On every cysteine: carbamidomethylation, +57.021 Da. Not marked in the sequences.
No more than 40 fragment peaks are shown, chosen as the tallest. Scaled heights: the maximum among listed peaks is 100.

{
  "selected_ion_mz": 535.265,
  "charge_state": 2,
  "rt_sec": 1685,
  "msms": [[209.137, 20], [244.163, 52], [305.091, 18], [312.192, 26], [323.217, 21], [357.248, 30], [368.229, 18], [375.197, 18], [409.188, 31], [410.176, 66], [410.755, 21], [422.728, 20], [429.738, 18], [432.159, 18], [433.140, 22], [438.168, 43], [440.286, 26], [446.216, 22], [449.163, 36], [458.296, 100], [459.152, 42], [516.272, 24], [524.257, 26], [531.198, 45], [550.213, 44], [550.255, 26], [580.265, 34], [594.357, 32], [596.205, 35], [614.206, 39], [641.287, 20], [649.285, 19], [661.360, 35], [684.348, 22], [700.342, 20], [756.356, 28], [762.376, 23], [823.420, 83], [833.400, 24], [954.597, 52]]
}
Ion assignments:
ion	m/z
y2	244.16
int. TLP	312.19
y3	357.25
b3	410.18
y4-H2O	440.29
y4	458.30
b6-CH4SO	649.29
y7	823.42
Putative IDs: {"VM[Oxidation]YSDTLPK": 0.98}
Mods: oxidation on M2; Theoretical neutral mass: 1068.5161 Da; Share of listed intensity explained: 31%; Residues whose order the peaks leave open: V1-M2, S4-D5, P8-K9

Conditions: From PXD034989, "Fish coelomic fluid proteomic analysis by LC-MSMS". The protein sample was treated with trypsin for digestion. The measurements were made on timsTOF Pro.